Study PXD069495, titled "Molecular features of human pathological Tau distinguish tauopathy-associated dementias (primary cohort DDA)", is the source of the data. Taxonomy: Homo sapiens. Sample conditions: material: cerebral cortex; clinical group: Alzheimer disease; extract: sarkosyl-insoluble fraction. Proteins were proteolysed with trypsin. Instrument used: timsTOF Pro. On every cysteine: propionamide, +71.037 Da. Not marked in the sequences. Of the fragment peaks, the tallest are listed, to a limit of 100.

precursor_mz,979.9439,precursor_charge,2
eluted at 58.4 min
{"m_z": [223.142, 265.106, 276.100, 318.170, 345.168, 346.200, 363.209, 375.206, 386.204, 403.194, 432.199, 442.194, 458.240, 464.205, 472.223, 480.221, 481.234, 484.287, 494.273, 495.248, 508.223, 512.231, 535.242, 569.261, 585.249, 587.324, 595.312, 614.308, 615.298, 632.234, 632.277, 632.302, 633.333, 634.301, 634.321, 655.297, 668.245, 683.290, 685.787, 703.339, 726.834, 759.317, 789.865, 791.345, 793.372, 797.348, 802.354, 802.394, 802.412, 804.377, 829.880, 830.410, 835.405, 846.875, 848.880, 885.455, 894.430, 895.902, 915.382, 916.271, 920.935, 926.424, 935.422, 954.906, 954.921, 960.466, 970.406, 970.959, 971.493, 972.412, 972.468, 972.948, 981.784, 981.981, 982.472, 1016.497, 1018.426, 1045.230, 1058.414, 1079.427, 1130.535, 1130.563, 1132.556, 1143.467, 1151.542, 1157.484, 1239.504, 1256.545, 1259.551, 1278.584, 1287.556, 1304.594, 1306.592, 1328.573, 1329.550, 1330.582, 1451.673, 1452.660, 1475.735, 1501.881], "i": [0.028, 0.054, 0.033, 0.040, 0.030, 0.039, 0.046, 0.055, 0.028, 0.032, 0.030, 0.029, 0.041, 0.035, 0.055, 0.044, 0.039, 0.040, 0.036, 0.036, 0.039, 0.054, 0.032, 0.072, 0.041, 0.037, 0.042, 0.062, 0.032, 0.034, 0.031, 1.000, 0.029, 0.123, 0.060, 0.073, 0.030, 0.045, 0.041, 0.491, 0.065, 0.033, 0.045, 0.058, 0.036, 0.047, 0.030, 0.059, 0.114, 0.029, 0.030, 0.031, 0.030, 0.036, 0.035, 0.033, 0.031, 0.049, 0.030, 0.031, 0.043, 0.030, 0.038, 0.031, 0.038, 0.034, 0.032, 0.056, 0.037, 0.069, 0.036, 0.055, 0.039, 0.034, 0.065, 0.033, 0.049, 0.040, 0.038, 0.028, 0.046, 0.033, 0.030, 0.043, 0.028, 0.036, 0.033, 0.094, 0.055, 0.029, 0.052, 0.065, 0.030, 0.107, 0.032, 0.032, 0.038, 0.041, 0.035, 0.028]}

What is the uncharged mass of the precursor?
The value is 1957.873 Da, the product of (m/z − 1.00728) and 2.

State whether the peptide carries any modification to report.
No, none to report.

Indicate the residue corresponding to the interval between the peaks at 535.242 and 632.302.
The residue mass of proline (P) is 97.053, which matches the gap of 97.060.

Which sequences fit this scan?
LGCYFCNDVVAPGDSTR
Conf.: very high

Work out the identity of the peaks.
y5 (535.242) | y6 (632.302) | y7 (703.339) | y8 (802.412) | y10 (1016.497) | y11 (1130.535) | y12 (1304.594) | y13 (1451.673) | b4 (508.223) | b5 (655.297) | b8 (1058.414) | b9 (1157.484) | b10 (1256.545) | y12-NH3 (1287.556) | b10-NH3 (1239.504)

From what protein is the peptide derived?
Ubiquitin-like modifier-activating enzyme ATG7 (ATG7, O95352), residues 548 to 564.

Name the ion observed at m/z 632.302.
The signal at m/z 632.302 is annotated y6: the last 6 residues (PGDSTR), charge 1+.

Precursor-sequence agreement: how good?
Compared with the calculated m/z (979.9404), the error amounts to +3.6 ppm.

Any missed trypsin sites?
No missed cleavages.